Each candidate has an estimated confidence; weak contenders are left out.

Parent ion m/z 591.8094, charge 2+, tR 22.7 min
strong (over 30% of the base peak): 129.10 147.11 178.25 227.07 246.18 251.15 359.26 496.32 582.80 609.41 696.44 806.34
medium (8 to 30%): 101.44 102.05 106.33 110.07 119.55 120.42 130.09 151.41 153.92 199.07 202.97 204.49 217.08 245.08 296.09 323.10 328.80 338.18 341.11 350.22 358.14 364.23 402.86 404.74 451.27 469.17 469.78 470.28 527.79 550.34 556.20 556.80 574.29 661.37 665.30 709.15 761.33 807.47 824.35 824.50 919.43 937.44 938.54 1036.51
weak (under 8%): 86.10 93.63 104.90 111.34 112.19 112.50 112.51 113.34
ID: EN[Deamidated]NQSIHIVK, 98%
Mods: deamidation on N2 | Calculated monoisotopic mass: 1181.6041 Da | Share of listed intensity explained: 73% | Bonds covered: 8 of 9 | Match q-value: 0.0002 | Organism: Prevotella intermedia | Residues whose order the peaks leave open: E1-N2
Fragment annotation: y6 at 696.44, y1 at 147.11, y2 at 246.18, y4 at 496.32, p-18(2+) at 582.80, y3 at 359.26, b2-18 at 227.07, y1-18 at 129.10, b7-18 at 806.34, y5 at 609.41, int(IH) at 251.15, y7-17 at 807.47, y1-17 at 130.09, b3-18 at 341.11, b7 at 824.35, b2 at 245.08, int(SIHI) at 451.27, y8(2+) iso1 at 470.28, Imm-H at 110.07, y8 at 938.54, b9 at 1036.51, b8-18 at 919.43, y8(2+) at 469.78, a1 at 102.05, b4-18 at 469.17, int(HIV) at 350.22, y7 at 824.50, int(N[Deamidated]NQ) at 358.14, int(SIH) at 338.18, b8 at 937.44, a2 at 217.08, b5-18 at 556.20, int(IHI) at 364.23, Imm-L/I at 86.10

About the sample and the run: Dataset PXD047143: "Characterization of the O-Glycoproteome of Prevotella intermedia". organism=Prevotella intermedia ATCC 25611 = DSM 20706. Conditions of this sample: strain: ATCC 25611. Peptides were produced with trypsin as the protease. The instrument in this experiment was Orbitrap Fusion Lumos; ions were fragmented by HCD.